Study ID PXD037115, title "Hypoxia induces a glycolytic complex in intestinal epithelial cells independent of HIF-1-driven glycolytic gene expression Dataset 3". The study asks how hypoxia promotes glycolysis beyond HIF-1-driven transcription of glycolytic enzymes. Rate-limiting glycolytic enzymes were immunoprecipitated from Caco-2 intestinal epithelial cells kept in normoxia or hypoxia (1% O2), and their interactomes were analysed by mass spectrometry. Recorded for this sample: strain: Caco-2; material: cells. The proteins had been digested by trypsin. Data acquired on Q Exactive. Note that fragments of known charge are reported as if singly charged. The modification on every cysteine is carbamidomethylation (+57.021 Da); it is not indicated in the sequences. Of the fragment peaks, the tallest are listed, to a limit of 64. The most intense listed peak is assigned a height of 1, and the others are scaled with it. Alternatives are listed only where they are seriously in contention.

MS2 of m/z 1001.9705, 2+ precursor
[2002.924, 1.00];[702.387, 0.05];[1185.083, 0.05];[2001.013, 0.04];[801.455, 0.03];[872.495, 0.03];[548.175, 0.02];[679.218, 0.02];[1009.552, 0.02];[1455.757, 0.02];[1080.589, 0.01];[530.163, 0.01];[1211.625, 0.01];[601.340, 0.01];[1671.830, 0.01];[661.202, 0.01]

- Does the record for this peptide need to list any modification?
  The answer is no.

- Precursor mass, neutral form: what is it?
  Evaluating 2 × (m/z − 1.00728) gives 2001.926 Da.

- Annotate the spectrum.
  b6-H2O at 530.163, b6 at 548.175, y5 at 601.340, b7-H2O at 661.202, b7 at 679.218, y6 at 702.387, y7 at 801.455, y8 at 872.495, y9 at 1009.552, y10 at 1080.589, y11 at 1211.625, y13 at 1455.757, y15 at 1671.830, precursor at 2002.924

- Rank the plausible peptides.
  GGGCSEMLMAHAVTQLANR [very high]

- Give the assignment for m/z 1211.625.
  The signal at m/z 1211.625 is annotated y11: the last 11 residues (MAHAVTQLANR), charge 1+.

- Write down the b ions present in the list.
  b6 and b7.

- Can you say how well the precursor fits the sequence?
  By calculation the m/z is 1001.9664, which means an error of +4.1 ppm.

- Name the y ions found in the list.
  y5, y6, y7, y8, y9, y10, y11, y13 and y15.